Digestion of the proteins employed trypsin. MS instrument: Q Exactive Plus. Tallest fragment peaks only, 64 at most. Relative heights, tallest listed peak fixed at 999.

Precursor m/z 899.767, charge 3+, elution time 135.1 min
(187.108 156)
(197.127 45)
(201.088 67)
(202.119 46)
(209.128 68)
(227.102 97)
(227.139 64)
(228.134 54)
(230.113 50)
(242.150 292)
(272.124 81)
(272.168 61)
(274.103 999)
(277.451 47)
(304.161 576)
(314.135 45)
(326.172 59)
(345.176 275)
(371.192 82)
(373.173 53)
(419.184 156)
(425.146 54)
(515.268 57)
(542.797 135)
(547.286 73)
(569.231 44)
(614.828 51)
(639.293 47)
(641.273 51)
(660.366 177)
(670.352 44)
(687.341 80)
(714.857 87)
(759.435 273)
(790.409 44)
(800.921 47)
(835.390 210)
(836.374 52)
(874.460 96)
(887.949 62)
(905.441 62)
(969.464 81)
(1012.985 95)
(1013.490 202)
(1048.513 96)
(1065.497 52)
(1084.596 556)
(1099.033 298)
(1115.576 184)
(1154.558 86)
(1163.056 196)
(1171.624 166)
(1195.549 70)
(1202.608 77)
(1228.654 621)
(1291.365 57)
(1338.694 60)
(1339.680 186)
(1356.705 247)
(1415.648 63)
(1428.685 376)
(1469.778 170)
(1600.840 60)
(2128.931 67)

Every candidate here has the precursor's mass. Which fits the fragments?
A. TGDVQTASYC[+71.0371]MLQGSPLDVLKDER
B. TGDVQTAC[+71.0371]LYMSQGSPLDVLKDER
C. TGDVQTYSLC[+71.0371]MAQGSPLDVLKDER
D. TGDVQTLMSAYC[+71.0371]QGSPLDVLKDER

A
Tally of matched b and y ions: 23 for A, 18 for B, 17 for C and 17 for D.

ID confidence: 90%
Marked peaks: b3+ = 274.103, y11+ = 1228.654, y2+ = 304.161, y9+ = 1084.596, y19++ = 1099.033, int. LQ = 242.150, a4+ = 345.176, y6+ = 759.435, y12+ = 1356.705, y17++ isotope = 1013.490, y20++ = 1163.056, y12-NH3+ = 1339.680, y5+ = 660.366, y13+ = 1469.778, y10+ = 1171.624, y3+ = 419.184, y9++ = 542.797, y18++ = 1048.513, y7+ = 874.460, y17++ = 1012.985, y20-NH3++ = 1154.558, y16++ = 969.464, int. GDV = 272.124, y4+ = 547.286, y15++ = 887.949, y12-H2O+ = 1338.694, y14+ = 1600.840, int. PLD = 326.172, int. SYC[+71.0371] = 425.146, int. VQ = 228.134, b4+ = 373.173, y11++ = 614.828, int. QT = 230.113, y14++ = 800.921, int. QT-CO = 202.119, y12-NH3++ = 670.352